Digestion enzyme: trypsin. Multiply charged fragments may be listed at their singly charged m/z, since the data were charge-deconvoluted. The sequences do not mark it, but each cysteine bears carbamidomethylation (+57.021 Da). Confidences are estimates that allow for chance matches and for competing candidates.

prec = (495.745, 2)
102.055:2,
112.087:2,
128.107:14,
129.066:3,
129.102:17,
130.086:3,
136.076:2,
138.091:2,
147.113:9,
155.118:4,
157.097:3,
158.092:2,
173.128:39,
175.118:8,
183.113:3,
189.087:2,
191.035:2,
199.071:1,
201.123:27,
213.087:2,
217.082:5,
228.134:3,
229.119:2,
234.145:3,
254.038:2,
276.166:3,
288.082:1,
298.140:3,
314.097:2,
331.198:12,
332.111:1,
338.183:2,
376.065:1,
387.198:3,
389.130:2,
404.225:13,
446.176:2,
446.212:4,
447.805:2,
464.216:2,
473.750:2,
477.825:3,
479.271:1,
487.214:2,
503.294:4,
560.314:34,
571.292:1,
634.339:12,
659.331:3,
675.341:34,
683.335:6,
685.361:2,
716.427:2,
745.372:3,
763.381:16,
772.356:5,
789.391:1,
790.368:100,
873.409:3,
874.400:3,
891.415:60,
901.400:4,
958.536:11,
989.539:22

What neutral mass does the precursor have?
989.475 Da [(m/z − 1.00728) × 2].

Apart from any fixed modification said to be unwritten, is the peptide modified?
The answer is no.

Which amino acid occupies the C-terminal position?
Arginine (R)

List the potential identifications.
VTDDGVQTR 0.99

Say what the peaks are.
112.087: immonium R-NH3
129.102: internal GV-CO
157.097: internal GV
158.092: y1-NH3
173.128: a2
175.118: y1
183.113: b2-H2O
189.087: internal TD-CO
199.071: internal TD-H2O
201.123: b2
217.082: internal TD
228.134: internal VQ
276.166: y2
288.082: internal DDG
298.140: b3-H2O
314.097: internal TDD-H2O
332.111: internal TDD
387.198: y3-NH3
389.130: internal TDDG
404.225: y3
446.212: y8 2+
503.294: y4
560.314: y5
675.341: y6
772.356: y7-H2O
790.368: y7
873.409: y8-H2O
891.415: y8

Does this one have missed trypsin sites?
Count: 0.

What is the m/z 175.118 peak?
The m/z 175.118 peak is y1, meaning the last residue (R), charge 1+.

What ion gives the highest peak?
m/z: 790.368 | Ion: y7 | Description: the last 7 residues (DDGVQTR), charge 1+

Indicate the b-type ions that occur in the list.
b2.